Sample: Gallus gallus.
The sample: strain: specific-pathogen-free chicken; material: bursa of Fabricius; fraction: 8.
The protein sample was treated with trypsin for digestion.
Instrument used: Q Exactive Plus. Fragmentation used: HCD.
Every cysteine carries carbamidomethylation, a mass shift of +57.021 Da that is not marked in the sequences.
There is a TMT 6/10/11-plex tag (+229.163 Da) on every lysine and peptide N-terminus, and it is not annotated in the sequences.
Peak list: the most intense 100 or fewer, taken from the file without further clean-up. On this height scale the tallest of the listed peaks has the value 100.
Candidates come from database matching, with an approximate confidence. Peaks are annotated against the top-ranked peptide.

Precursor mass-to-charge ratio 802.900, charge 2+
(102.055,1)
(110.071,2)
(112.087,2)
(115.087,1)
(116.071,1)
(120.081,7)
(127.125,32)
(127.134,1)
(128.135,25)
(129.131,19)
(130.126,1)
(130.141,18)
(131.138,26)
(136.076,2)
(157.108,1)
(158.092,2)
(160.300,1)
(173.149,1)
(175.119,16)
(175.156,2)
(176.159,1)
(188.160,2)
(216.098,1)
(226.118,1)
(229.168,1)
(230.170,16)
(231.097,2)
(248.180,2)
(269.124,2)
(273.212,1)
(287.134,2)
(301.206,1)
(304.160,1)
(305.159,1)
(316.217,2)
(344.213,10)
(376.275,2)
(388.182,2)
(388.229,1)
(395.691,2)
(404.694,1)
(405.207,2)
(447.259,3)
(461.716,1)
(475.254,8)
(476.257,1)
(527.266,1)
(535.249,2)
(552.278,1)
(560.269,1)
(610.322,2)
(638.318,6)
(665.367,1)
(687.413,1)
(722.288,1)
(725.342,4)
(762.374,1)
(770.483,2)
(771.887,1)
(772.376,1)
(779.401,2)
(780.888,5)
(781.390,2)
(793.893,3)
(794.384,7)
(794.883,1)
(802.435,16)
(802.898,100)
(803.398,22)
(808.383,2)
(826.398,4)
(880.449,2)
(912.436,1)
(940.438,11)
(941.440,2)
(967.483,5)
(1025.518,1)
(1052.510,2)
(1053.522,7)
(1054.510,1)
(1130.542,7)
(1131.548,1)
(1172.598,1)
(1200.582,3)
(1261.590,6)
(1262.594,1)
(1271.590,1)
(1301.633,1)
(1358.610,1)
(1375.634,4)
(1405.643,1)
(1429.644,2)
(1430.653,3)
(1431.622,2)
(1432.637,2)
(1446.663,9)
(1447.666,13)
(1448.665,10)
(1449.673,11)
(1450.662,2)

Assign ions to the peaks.
imm. E	102.055
imm. R-NH3	112.087
imm. F	120.081
reporter	127.125
reporter	127.134
reporter	128.135
reporter	129.131
reporter	130.141
reporter	131.138
imm. Y	136.076
y1-H2O	157.108
y1-NH3	158.092
y1	175.119
int TN	216.098
whole tag	230.170
int TE	231.097
y2-NH3	287.134
y2	304.160
a1	316.217
b1	344.213
y3-NH3	388.182
y3	405.207
a2	447.259
b2	475.254
b2 M+1	476.257
y4-NH3	535.249
y4	552.278
a3	610.322
b3	638.318
y5	665.367
b4	725.342
y6-NH3	762.374
y6	779.401
p-H2O²⁺	793.893
p-NH3²⁺	794.384
p-NH3²⁺ M+1	794.883
p²⁺	802.898
p²⁺ M+1	803.398
b5-H2O	808.383
b5	826.398
y7	880.449
b6	940.438
b6 M+1	941.440
y8	967.483
b7	1053.522
y9	1130.542
y9 M+1	1131.548
a8	1172.598
b8	1200.582
y10	1261.590
y10 M+1	1262.594
b9	1301.633

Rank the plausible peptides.
1) NMYSTNLFTER, probability 0.99

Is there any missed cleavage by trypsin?
Zero missed sites.